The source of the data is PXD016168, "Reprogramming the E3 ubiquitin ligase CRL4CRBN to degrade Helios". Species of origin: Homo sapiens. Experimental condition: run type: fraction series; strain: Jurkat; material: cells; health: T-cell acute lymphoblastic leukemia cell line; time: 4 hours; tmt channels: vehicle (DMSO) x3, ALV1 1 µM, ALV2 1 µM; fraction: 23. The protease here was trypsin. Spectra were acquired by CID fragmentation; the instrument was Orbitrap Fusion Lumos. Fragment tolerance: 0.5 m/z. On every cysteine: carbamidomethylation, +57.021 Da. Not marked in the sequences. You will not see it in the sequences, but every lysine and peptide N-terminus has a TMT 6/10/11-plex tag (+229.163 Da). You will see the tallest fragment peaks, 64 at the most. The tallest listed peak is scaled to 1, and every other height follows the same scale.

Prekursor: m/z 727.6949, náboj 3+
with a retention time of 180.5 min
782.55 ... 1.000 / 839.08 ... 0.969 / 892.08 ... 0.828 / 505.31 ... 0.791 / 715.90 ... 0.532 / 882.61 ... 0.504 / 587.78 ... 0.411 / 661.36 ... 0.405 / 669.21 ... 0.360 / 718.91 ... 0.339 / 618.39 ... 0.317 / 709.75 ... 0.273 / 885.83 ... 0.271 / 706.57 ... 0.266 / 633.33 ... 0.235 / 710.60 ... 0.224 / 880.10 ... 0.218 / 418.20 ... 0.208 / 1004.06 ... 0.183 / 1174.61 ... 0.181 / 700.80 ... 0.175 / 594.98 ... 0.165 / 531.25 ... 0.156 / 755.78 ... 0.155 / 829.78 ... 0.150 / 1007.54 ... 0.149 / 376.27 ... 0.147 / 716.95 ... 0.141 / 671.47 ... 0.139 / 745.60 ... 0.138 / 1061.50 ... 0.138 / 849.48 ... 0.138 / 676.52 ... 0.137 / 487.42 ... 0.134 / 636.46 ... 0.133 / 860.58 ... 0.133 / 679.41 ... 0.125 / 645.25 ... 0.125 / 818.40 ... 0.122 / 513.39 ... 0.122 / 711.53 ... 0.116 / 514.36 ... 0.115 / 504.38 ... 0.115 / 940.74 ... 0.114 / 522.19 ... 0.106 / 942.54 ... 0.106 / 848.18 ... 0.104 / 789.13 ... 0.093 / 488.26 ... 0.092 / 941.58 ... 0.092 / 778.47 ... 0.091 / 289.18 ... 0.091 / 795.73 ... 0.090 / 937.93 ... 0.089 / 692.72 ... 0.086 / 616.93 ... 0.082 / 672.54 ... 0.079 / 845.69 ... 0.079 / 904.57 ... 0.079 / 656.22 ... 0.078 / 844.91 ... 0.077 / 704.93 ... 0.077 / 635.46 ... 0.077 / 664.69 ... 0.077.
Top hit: AANM[Oxidation]PDSELFELISENR, 99%
Molecular formula: C90[13C]4H150N23[15N]O33S; Monoisotopic mass: 2180.0622 Da; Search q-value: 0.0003; Precursor neutral mass: 2180.063 Da; Order not fixed by the main ion series: A1-M4, P5-D6, S7-E8, E11-L12
Peak identities:
y2+ 289.18
y3+ 418.20
y8++ 504.38
y4+ 505.31
b8++ 531.25
b9++ 587.78
y5+ 618.39
b4+ 633.33
b10++ 661.36
y11++ 669.21
b12++ 782.55
b13++ 839.08
y7+ 860.58
b14++ 882.61
a7+ 904.57
b16++ 1004.06
y8+ 1007.54
b8+ 1061.50
b9+ 1174.61